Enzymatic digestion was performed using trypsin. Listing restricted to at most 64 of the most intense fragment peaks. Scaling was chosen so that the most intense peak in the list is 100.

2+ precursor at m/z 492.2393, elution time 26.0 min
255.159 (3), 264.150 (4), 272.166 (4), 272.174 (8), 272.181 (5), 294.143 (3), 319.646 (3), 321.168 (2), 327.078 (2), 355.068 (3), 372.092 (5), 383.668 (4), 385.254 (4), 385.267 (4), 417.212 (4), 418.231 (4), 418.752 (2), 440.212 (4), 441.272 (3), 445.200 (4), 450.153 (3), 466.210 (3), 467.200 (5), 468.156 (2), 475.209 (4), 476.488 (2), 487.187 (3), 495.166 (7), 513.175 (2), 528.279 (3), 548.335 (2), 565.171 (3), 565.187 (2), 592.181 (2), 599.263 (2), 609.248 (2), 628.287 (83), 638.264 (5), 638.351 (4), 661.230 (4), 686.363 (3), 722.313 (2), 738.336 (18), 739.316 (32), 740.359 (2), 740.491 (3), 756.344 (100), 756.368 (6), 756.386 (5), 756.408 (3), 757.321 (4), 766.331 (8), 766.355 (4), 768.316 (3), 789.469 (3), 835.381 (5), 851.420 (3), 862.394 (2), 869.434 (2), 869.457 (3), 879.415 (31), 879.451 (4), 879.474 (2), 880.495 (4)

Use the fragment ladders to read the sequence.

With m/z 492.2393 and charge 2+, the precursor has a neutral mass of 982.464 Da.

Series: y; read from: C-terminus; start: water plus a proton (19.018):
y2 272.174: +253.156 = perhaps P + R (order unknown)
y3 385.254: +113.080 = L/I
y4 628.287: +243.033 = Y(+79.97)
y5 756.344: +128.057 = Q
y6 869.434: +113.090 = L/I
Remaining mass between the last y ion and MH+: 114.04 = N

So far the sequence reads NLQY(ph)L<253.156>, with masses in place of the unread parts. L = Leu or Ile.

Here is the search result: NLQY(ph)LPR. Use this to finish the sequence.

- PR: calculated 253.154, observed 253.156
Its calculated mass is 982.464 Da, and the precursor gives 982.464.

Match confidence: 99%
Explained peaks:
- 272.174: y2
- 385.254: y3
- 628.287: y4
- 756.344: y5
- 869.434: y6
- 739.316: y5-NH3